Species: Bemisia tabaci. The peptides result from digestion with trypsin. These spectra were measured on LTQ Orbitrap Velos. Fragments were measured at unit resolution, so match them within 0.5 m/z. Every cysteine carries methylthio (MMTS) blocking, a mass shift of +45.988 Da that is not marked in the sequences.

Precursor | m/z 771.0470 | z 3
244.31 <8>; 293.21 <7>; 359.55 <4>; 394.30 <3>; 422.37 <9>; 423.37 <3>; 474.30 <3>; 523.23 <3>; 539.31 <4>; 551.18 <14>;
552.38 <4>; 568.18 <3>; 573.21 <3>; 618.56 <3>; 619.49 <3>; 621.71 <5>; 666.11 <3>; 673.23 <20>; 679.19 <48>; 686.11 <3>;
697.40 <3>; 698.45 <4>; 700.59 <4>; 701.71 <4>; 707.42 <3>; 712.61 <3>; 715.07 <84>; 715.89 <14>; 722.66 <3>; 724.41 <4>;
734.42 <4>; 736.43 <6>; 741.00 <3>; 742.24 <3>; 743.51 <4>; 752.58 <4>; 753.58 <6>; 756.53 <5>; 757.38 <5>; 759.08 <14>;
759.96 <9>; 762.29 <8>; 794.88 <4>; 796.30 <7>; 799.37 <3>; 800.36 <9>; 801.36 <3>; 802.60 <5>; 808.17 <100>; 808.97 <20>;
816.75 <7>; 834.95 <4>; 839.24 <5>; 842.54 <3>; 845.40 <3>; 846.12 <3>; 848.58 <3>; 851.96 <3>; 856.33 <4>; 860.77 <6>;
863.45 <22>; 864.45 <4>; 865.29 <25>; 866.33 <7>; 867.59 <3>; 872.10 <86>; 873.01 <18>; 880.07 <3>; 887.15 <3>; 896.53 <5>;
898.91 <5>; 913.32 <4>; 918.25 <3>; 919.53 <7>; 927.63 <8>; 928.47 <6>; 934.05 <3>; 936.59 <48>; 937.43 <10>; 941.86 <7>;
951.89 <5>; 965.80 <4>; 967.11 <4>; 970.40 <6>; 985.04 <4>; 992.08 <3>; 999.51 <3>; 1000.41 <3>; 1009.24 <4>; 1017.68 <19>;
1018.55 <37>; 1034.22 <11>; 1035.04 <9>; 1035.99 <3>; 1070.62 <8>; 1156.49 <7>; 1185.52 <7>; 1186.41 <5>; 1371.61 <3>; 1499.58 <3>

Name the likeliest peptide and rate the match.
1. EFYEQWGEIVDVVVMKDPK	99%

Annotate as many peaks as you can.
[(1371.61, "y12"), (715.07, "y13^2+"), (808.17, "y14^2+"), (872.10, "y15^2+"), (936.59, "y16^2+"), (697.40, "b5"), (1034.22, "b17^2+"), (927.63, "y16-H2O^2+"), (673.23, "y17-H2O^3+"), (422.37, "b3-H2O"), (551.18, "b4-H2O"), (865.29, "b6-H2O"), (679.19, "y17^3+ or b5-H2O"), (863.45, "y15-NH3^2+ or y15-H2O^2+"), (423.37, "b3-H2O 13C"), (552.38, "b4-H2O 13C")]

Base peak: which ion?
Ion: y14^2+. m/z: 808.17. Corresponds to the last 14 residues (WGEIVDVVVMKDPK), charge 2+.

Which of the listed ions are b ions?
b5 and b17.

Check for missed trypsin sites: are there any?
1 in total, after K16.